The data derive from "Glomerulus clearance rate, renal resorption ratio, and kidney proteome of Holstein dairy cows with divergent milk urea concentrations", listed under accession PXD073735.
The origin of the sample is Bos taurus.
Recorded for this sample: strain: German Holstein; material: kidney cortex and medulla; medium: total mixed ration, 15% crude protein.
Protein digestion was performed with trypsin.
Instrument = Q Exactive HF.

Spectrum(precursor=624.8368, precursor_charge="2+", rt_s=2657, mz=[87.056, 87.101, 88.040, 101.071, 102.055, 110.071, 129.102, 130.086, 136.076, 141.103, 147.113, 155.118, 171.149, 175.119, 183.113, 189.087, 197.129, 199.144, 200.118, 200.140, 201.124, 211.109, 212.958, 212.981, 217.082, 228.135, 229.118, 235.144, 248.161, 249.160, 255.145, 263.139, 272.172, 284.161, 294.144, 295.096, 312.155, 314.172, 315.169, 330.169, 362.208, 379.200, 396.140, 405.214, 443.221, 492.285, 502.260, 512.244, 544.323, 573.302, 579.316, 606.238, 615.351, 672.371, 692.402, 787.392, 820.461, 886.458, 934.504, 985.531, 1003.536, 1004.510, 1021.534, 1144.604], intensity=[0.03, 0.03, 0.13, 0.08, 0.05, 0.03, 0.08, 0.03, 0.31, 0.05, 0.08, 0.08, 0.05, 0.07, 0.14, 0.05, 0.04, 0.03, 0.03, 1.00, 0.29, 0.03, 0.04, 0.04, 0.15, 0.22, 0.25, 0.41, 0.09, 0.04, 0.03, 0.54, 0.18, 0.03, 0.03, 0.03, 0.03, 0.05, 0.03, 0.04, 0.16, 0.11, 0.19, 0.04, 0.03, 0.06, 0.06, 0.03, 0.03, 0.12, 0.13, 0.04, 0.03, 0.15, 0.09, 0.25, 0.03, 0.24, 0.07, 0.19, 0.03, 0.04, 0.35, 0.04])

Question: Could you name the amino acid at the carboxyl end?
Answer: Residue: lysine (K).

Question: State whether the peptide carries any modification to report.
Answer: No, none to report.

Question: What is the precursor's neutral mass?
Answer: Take the m/z, subtract 1.00728, multiply what remains by 2, and you get 1247.659 Da.

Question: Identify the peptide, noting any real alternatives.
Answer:
  NISNQLSIMTK (99%)

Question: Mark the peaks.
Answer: a2 (200.140) | y9 (1021.534) | b2 (228.135) | y5 (579.316) | y3 (379.200) | y2 (248.161) | y6 (692.402) | y1 (147.113) | y1-H2O (129.102) | immonium Q (101.071) | y8 (934.504) | y4 (492.285) | y9-NH3 (1004.510) | a1 (87.056) | b3 (315.169) | b2-NH3 (211.109) | y1-NH3 (130.086) | y7 (820.461)
Probably co-isolated: VYVVDVATEPR [z=2] - y1 (175.119) | b2 (263.139) | y2 (272.172) | b3 (362.208) | y4 (502.260) | y5 (573.302) | y6 (672.371) | y7 (787.392) | y8 (886.458) | y9 (985.531)